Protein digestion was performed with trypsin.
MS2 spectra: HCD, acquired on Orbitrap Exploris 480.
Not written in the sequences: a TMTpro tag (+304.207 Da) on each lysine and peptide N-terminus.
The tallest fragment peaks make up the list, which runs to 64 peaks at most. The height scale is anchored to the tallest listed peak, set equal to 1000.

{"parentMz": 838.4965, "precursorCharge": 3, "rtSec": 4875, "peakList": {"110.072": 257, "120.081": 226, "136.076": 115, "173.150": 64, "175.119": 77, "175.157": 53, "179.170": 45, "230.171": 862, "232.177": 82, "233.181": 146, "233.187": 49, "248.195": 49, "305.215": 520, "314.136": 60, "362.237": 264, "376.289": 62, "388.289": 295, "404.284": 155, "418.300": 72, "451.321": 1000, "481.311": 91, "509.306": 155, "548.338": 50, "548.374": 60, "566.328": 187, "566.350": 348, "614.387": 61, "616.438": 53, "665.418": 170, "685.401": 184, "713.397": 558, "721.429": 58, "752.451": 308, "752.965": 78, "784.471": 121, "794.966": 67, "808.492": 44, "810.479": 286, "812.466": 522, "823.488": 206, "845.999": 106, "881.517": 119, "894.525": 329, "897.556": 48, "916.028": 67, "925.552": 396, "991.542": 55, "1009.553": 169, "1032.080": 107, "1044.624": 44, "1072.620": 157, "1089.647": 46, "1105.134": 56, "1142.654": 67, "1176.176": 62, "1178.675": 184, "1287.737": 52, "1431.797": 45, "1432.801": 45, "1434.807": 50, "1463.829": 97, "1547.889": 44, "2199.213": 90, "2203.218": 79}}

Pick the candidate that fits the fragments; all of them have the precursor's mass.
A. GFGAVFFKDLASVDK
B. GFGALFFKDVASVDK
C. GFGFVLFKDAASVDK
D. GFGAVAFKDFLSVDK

C. The b and y ions that match come to 11 for A, 11 for B, 21 for C and 9 for D.

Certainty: 99%
What each peak is: 120.08: immonium F | 305.22: tag ion | 362.24: b1 | 451.32: y1 | 481.31: a2 | 509.31: b2 | 548.34: y2-H2O | 566.33: b3 | 566.35: y2 | 665.42: y3 | 685.40: a4 | 713.40: b4 | 721.43: y8 2+ | 752.45: y4 | 752.97: b8 2+ | 784.47: a5 | 794.97: y9 2+ | 808.49: int LFKD | 810.48: b9 2+ | 812.47: b5 | 823.49: y5 | 846.00: b10 2+ | 881.52: b11 2+ | 894.53: y6 | 897.56: a6 | 916.03: b12-H2O 2+ | 925.55: b6 | 991.54: y7-H2O | 1009.55: y7 | 1032.08: b14 2+ | 1044.62: a7 | 1072.62: b7